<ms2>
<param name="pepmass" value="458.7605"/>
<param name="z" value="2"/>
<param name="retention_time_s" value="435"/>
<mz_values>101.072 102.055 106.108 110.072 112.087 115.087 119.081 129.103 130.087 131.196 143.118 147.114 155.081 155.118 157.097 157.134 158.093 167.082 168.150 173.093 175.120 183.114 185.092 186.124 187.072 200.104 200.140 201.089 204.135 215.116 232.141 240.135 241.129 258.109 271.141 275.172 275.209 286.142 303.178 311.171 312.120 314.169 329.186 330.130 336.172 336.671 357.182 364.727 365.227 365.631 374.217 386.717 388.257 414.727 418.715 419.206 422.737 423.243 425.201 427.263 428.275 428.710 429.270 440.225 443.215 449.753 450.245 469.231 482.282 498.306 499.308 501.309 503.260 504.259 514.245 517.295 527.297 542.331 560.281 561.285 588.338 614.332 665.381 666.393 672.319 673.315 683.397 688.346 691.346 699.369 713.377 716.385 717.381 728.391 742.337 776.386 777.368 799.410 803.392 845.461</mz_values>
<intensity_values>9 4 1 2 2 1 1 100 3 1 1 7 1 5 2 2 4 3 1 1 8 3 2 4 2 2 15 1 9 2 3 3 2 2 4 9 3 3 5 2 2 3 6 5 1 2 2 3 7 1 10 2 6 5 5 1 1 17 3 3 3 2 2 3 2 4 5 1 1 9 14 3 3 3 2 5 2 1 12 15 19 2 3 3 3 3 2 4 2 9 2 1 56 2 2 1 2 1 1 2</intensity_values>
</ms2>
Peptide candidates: {"KAEAELQK": "low", "AKEAELQK": "low"}
Peak annotations (first sequence): imm Q at 101.07 | imm E at 102.06 | y1-H2O at 129.10 | y1-NH3 at 130.09 | y1 at 147.11 | b2-NH3 at 183.11 | b2 at 200.14 | y2 at 275.17 | b3-H2O at 311.17 | int EAE-H2O at 312.12 | b3 at 329.19 | int EAE at 330.13 | y3 at 388.26 | int EAEL at 443.22 | p-H2O++ at 449.75 | p-NH3++ at 450.25 | y4 at 517.30 | y5 at 588.34 | y6-H2O at 699.37 | y6 at 717.38

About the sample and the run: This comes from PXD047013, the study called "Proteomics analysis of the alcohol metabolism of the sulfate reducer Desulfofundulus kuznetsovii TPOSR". This sample is of Desulfofundulus sp. TPOSR origin. Experimental condition: strain: TPOSR (DSM 110707); genome: GCF_011393055.1; material: cells; treatment: lactate (20 mM) as electron donor; time: mid-exponential phase. The protease here was trypsin. The peptide ions were fragmented by HCD; the mass spectrometer was Orbitrap Exploris 480.